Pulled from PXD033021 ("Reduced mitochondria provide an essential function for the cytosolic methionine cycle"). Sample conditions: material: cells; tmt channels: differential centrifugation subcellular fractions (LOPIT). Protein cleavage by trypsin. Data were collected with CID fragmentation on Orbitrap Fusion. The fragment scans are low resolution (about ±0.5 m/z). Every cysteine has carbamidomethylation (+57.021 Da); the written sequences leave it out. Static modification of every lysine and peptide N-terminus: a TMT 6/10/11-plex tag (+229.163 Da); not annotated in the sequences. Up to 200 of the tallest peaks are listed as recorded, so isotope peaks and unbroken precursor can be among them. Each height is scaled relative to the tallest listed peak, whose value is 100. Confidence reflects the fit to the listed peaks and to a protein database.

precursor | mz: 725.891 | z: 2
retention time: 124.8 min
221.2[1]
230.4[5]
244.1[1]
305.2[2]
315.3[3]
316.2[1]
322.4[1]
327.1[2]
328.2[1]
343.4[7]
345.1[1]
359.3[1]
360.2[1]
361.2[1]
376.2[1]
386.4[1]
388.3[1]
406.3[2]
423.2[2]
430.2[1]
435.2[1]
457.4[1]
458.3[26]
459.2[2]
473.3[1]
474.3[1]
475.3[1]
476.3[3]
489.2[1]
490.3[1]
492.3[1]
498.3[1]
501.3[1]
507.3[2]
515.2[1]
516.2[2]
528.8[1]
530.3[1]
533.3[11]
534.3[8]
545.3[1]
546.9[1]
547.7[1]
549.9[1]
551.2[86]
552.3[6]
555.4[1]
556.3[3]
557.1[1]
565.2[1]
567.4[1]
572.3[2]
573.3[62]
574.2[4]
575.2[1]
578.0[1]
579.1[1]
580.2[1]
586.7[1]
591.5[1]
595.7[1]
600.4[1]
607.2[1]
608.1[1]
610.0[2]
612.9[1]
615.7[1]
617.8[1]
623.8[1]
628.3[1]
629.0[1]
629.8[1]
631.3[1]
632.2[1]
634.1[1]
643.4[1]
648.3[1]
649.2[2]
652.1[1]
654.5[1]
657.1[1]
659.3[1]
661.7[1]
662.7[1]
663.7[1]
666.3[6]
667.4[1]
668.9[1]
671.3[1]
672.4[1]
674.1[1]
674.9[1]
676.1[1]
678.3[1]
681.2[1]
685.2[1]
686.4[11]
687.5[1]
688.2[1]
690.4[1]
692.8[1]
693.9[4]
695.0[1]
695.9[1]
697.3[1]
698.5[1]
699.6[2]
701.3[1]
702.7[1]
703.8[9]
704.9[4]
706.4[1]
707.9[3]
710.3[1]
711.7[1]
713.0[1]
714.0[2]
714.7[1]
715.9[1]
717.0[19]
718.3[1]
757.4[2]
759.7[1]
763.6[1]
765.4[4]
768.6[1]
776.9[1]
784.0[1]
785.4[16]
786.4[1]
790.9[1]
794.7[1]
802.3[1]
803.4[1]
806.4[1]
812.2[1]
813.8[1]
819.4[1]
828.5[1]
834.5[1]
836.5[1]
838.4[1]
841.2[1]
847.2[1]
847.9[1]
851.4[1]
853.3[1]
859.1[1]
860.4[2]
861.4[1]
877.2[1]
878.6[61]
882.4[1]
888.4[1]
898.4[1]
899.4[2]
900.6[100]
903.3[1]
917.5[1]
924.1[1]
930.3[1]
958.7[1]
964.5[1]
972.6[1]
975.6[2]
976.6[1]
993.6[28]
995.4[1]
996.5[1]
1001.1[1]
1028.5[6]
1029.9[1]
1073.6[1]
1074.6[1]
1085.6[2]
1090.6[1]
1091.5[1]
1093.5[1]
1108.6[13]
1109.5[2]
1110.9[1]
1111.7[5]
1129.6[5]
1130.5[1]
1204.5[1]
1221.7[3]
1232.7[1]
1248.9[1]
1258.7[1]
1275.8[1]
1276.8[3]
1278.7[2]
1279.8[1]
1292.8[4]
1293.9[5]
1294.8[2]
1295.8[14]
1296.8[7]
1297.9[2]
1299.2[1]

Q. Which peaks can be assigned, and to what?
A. 551.2: y4+, 666.3: y5+ +D, 765.4: y6+ +V, 878.6: y7+ +L, 993.6: y8+ +D, 1108.6: y9+ +D, 343.4: b1+ +L, 458.3: b2+ +D, 573.3: b3+ +D, 686.4: b4+ +L, 785.4: b5+ +V, 900.6: b6+ +D, 1028.5: b7+ +Q, 1129.6: b8+ +T, 1276.8: b9+ +F, 305.2: y2-NH3+, 533.3: y4-H2O+, 649.2: y5-NH3+, 975.6: y8-H2O+, 556.3: b3-NH3+, 315.3: a1+, 757.4: a5+, 717.0: parent-H2O++, 459.2: b2+ isotope, 552.3: y4+ isotope, 574.2: b3+ isotope, 667.4: y5+ isotope, 687.5: b4+ isotope, 786.4: b5+ isotope, 976.6: y8-H2O+ isotope, 1109.5: y9+ isotope, 1130.5: b8+ isotope

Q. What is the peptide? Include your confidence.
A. LDDLVDQTFR
Conf.: 0.99

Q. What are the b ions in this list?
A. b1, b2, b3, b4, b5, b6, b7, b8 and b9.

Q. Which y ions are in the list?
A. y4, y5, y6, y7, y8 and y9.

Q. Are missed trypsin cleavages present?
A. No.